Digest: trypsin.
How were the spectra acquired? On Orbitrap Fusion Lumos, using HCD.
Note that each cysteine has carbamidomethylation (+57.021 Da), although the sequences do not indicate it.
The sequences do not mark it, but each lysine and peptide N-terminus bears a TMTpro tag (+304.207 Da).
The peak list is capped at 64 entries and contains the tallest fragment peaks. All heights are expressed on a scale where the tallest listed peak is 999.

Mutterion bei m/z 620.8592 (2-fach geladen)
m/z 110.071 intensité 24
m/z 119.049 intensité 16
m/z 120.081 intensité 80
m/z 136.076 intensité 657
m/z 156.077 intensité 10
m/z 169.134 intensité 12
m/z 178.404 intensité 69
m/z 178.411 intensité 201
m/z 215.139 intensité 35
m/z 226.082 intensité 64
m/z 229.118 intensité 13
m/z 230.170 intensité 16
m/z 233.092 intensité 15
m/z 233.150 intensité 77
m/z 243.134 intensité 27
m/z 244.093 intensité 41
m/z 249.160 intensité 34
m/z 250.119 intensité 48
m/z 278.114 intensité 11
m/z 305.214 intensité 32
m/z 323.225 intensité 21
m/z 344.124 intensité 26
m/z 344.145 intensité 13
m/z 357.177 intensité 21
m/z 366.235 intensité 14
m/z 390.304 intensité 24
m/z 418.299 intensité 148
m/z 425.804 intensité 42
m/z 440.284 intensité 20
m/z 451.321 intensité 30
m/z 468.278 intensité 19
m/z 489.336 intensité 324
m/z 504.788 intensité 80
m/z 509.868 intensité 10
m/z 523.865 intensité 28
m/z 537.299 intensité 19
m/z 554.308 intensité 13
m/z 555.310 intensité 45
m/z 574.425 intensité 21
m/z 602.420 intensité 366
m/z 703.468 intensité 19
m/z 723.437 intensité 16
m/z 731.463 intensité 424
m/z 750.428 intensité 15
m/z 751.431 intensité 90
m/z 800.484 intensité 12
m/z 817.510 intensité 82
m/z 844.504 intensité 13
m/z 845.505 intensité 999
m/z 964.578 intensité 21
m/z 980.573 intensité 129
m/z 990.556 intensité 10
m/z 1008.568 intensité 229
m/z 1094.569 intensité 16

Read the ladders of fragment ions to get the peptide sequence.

With m/z 620.8592 and charge 2+, the precursor has a neutral mass of 1239.704 Da.

b series (read from the N-terminus; start 1.007, a proton):
b1 418.299: +417.292 = L/I with the terminal +304.21
b2 489.336: +71.037 = A
b3 602.420: +113.084 = L/I
b4 731.463: +129.043 = E
b5 845.505: +114.042 = N
b6 1008.568: +163.063 = Y
Delta mass, final b ion to full peptide (MH+ minus water): 214.13 = maybe L/I + T; order not shown

So far the sequence reads LALENY[214.13 Da], with masses in place of the unread parts. Read L as L or I.

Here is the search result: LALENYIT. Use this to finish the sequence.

214.13 = IT (calculated 214.132)
Whole peptide: calculated 1239.704 Da, measured 1239.704.

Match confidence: 0.99
Annotated peaks: 136.076 (Imm-Y), 215.139 (y2-H2O), 226.082 (internal-EN-H2O), 233.150 (y2), 243.134 (internal-LE), 244.093 (internal-EN), 250.119 (internal-NY-CO), 278.114 (internal-NY), 305.214 (tag ion), 357.177 (internal-LEN), 390.304 (a1), 418.299 (b1), 489.336 (b2), 574.425 (a3), 602.420 (b3), 703.468 (a4), 731.463 (b4), 817.510 (a5), 845.505 (b5), 980.573 (a6), 990.556 (b6-H2O), 1008.568 (b6)